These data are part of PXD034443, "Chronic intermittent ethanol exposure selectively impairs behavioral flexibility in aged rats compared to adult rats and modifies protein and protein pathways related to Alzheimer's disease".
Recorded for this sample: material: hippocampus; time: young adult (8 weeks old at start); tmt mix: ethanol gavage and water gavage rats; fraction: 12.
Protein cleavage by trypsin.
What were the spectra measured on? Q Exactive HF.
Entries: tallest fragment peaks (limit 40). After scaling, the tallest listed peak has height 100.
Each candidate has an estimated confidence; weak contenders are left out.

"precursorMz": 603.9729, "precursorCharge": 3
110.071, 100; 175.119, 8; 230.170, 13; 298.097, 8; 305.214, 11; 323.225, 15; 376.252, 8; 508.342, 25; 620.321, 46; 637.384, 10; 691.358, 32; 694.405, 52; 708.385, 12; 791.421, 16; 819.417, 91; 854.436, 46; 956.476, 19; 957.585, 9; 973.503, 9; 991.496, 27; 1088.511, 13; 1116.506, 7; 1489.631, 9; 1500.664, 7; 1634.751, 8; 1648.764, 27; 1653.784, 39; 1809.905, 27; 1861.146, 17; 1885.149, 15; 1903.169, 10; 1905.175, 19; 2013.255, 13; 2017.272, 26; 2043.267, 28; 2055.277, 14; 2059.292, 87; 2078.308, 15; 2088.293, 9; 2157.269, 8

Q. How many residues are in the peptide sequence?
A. Residue count: 11.

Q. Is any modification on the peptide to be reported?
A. Yes, it is modified: a TMTpro tag on the N-terminus, carbamidomethylation on C7 and a TMTpro tag on K11.

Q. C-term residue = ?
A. K (lysine).

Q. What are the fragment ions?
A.
* 508.342 = y2 +GK(tmtpro)
* 637.384 = y3 +E
* 694.405 = y4 +G
* 854.436 = y5 +C(cam)
* 991.496 = y6 +H
* 376.252 = b1 +(tmtpro)-A
* 620.321 = b3 +ED
* 691.358 = b4 +A
* 819.417 = b5 +Q
* 956.476 = b6 +H
* 1116.506 = b7 +C(cam)
* 791.421 = a5
* 1088.511 = a7
* 1809.905 = parent
* 298.097 = int(HC(cam))
* 110.071 = H immonium
* 305.214 = cleaved tag

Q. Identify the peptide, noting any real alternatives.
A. (tmtpro)-AEDAQHC(cam)GEGK(tmtpro)
P(correct): 99%
Also possible: n/a